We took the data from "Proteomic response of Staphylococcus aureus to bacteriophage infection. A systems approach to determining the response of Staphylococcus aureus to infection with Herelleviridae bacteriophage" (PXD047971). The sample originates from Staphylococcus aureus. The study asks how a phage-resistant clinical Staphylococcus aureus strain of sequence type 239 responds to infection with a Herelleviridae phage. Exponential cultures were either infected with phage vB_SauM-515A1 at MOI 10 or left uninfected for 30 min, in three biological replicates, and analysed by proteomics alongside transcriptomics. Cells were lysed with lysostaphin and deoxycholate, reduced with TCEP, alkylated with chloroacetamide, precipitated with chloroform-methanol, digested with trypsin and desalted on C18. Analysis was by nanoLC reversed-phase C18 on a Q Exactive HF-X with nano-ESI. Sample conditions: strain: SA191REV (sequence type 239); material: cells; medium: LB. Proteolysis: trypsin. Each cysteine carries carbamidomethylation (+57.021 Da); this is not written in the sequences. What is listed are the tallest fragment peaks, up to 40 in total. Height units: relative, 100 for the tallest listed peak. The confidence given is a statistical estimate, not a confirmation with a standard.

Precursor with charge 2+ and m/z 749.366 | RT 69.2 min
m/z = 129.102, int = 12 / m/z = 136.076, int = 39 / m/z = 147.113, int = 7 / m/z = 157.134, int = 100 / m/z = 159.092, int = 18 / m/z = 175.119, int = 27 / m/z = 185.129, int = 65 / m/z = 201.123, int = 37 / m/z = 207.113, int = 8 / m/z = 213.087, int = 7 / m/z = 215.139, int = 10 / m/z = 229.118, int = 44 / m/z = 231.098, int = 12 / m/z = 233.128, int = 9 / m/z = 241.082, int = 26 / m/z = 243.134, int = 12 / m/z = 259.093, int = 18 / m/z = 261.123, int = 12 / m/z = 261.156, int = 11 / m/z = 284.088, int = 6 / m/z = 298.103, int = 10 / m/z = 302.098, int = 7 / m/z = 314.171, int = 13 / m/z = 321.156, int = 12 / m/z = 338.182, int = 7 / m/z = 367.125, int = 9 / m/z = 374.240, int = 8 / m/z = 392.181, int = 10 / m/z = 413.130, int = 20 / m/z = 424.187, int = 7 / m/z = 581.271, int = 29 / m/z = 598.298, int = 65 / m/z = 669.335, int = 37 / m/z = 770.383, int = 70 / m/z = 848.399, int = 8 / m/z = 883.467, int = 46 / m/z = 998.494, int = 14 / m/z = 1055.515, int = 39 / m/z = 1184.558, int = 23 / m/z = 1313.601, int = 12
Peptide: ALEEGDITAPYYR [99%]
Calculated monoisotopic mass: 1496.7147 Da | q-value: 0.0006 | Precursor neutral mass: 1496.717 Da | Stretches of unproven order: A1-L2, P10-Y11
Assignments:
mz,ion
136.076,imm Y
157.134,a2
175.119,y1
185.129,b2
201.123,internal-DI-CO
215.139,internal-IT
229.118,internal-DI
231.098,internal-EE-CO
233.128,internal-PY-CO
241.082,internal-EE-H2O
243.134,internal-LE
259.093,internal-EE
261.123,internal-PY
284.088,internal-EGD-H2O
302.098,internal-EGD
314.171,b3
321.156,y2-NH3
338.182,y2
424.187,internal-PYY
581.271,y4-NH3
598.298,y4
669.335,y5
770.383,y6
883.467,y7
998.494,y8
1055.515,y9
1184.558,y10
1313.601,y11